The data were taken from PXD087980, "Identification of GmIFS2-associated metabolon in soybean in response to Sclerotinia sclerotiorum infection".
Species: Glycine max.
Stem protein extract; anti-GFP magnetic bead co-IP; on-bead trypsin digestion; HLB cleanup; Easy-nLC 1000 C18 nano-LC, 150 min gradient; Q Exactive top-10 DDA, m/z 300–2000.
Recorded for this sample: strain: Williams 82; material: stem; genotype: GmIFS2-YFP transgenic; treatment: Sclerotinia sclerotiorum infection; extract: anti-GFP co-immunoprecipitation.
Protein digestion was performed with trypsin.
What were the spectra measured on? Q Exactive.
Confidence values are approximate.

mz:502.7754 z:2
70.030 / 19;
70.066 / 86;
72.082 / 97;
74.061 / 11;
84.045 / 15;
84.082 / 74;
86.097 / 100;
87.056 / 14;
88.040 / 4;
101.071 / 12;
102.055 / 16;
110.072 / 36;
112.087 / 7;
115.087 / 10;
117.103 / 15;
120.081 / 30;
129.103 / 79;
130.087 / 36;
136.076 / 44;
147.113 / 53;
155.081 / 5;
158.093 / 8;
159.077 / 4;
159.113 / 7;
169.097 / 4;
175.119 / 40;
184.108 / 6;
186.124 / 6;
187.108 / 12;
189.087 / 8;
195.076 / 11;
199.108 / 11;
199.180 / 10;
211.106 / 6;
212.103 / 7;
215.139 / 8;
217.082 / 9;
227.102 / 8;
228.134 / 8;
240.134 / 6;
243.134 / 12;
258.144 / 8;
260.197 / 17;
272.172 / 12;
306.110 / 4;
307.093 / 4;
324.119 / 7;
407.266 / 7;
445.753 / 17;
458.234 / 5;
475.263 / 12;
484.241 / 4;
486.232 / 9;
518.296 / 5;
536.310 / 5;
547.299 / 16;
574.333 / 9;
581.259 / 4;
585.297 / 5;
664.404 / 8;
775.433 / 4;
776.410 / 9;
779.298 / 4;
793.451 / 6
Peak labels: y1 at 147.113, y2 at 260.197, y3 at 407.266, y4 at 536.310, y5 at 664.404, y6 at 793.451, y7 2+ at 445.753, b2 at 212.103, y1-H2O at 129.103, y1-NH3 at 130.087, y4-H2O at 518.296, y6-H2O at 775.433, b2-NH3 at 195.076, b3-NH3 at 324.119, b5-NH3 at 581.259, a1 at 87.056, a2 at 184.108, PEKE internal at 484.241, imm P at 70.066, imm E-H2O at 84.045, imm K-NH3 at 84.082, imm L/I at 86.097, imm E at 102.055, imm F at 120.081
Proposed peptide: NPEKEFLK
How sure: very high
PTMs: none | Formula: C46H73N11O14 | Calculated monoisotopic mass: 1003.5338 Da | Precursor mass error: +2.4 ppm | Matched intensity: 54% | Cleavages seen: 7 of 7 | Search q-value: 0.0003 | Neutral mass: 1003.536 Da | Stretches of unproven order: none